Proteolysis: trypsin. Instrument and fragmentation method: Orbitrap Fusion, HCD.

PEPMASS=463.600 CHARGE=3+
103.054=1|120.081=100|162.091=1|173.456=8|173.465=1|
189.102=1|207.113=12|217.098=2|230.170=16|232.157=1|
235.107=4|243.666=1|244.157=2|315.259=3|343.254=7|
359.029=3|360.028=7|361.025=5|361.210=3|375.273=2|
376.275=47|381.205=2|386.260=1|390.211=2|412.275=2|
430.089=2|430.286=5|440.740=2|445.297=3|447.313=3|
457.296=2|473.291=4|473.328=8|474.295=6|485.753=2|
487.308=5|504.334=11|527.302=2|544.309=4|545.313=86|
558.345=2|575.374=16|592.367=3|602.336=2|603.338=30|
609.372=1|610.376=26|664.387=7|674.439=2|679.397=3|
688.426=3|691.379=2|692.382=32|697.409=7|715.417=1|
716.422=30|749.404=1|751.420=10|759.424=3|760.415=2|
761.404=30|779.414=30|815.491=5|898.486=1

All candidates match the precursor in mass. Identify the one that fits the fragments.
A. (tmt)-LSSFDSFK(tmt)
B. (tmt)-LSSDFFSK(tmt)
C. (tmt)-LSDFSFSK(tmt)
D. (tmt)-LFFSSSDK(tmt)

C, sequence (tmt)-LSDFSFSK(tmt). Matches (b and y ions) = 6 for A, 6 for B, 9 for C and 3 for D.

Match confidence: almost certain, 99%
Annotated peaks:
120.081,F immonium
545.313,b3
376.275,y1
692.382,b4
779.414,b5
761.404,b5-H2O
610.376,y3
230.170,intact tag
207.113,internal FS-CO
751.420,a5
697.409,y4
664.387,a4
343.254,b1
430.286,b2
235.107,internal FS
592.367,y3-H2O
315.259,a1
445.297,y2-H2O
679.397,y4-H2O
217.098,internal FS-H2O
527.302,b3-H2O
412.275,b2-H2O
232.157,y2 2+